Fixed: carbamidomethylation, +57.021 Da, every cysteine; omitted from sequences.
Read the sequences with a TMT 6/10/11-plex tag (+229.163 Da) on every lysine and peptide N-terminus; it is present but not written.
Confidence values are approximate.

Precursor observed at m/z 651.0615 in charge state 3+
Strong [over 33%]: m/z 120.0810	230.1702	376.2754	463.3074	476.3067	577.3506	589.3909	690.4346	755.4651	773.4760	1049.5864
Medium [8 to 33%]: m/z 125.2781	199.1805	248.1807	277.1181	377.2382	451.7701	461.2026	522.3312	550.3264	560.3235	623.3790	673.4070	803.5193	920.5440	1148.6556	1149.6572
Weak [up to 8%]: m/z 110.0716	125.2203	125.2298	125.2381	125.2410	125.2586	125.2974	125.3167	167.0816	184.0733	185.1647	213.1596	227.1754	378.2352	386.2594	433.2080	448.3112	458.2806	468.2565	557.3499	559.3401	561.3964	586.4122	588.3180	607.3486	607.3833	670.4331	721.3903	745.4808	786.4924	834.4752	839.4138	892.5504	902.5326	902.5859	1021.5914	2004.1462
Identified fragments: 376.2754 is y1; 463.3074 is y2; 577.3506 is y3; 690.4346 is y4; 803.5193 is y5; 902.5859 is y6; 377.2382 is b1; 476.3067 is b2; 589.3909 is b3; 773.4760 is b5; 920.5440 is b6; 1049.5864 is b7; 1148.6556 is b8; 559.3401 is y3-H2O; 560.3235 is y3-NH3; 673.4070 is y4-NH3; 786.4924 is y5-NH3; 755.4651 is b5-H2O; 902.5326 is b6-H2O; 448.3112 is a2; 561.3964 is a3; 745.4808 is a5; 892.5504 is a6; 1021.5914 is a7; 185.1647 is int VL-CO; 199.1805 is int II-CO; 213.1596 is int VL; 227.1754 is int II; 277.1181 is int FE; 461.2026 is int PSFE; 120.0810 is F immonium; 230.1702 is tag ion; 1149.6572 is b8 isotope
Possible identities:
  FVLPSFEVIINSK - 99%
Modified residues: only the fixed ones
Formula: C88[13C]8H153N17[15N]2O23
Monoisotopic mass: 1950.1596 Da
Intensity explained: 79%
Bonds covered: 11 of 12
Observed mass: 1950.163 Da

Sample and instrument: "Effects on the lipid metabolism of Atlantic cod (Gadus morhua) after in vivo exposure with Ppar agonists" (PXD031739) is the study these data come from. Organism of origin: Gadus morhua. Liver lysed in urea, trypsin digested, TMT 10-plex labelled, high-pH reversed-phase fractionated into 8 fractions, 2-hour nano-LC gradient, Q Exactive HF. Sample details: material: liver. The protease used was trypsin. Fragmented using HCD.